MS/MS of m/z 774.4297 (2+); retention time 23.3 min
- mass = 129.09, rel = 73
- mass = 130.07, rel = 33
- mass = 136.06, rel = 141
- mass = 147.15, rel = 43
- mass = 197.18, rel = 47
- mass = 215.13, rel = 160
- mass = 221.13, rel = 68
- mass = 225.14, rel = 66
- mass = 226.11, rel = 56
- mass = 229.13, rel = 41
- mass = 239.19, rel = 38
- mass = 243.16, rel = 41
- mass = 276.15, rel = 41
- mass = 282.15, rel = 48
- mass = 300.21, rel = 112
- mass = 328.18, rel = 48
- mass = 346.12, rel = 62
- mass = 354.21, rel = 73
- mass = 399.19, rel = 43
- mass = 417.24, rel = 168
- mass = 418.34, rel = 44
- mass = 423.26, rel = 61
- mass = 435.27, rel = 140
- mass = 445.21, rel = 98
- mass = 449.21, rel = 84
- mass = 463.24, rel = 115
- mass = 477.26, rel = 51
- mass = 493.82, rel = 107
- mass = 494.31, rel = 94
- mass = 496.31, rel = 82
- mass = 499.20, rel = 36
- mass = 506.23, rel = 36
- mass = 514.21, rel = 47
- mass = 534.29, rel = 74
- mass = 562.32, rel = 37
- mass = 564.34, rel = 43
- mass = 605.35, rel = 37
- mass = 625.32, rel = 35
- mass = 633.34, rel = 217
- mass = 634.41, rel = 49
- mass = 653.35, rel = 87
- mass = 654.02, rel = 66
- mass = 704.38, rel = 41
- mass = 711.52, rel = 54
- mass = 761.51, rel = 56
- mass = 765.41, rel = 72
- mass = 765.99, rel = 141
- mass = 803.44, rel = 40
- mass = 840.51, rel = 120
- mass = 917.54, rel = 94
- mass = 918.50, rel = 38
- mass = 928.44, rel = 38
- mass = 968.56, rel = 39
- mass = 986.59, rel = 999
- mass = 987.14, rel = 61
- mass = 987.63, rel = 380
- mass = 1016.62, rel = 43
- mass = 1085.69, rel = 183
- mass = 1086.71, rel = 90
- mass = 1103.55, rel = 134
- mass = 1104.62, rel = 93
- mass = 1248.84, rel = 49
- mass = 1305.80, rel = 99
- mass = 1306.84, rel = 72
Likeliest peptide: EIGYVPQKPIFEK
Reliability: 0.99
Alternative assignments: none close
Mods: none
Chemical formula: C74H114N16O20
Calculated monoisotopic mass: 1546.8395 Da
Precursor error: +3.4 ppm
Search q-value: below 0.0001
Order not fixed by the main ion series: E1-I2, P6-Q7, P9-I10
Peak labels:
147.15	y1
276.15	y2
423.26	y3
633.34	y5
761.51	y6
986.59	y8
493.82	y8²⁺
1085.69	y9
1248.84	y10
1305.80	y11
653.35	y11²⁺
243.16	b2
300.21	b3
463.24	b4
562.32	b5
129.09	y1-H2O
968.56	y8-H2O
225.14	b2-H2O
282.15	b3-H2O
445.21	b4-H2O
215.13	a2
435.27	a4
534.29	a5
765.41	parent-H2O²⁺
136.06	imm Y
634.41	y5 isotope
1086.71	y9 isotope
1306.84	y11 isotope

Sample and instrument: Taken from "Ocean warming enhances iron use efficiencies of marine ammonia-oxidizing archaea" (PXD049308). Sample from Nitrosopumilus maritimus SCM1. Sample conditions: strain: SCM1; material: whole cells; medium: trace metal clean medium with 1 mM ammonia. Digested with trypsin. Acquisition was done on Orbitrap Fusion. Fragment tolerance: 0.5 m/z.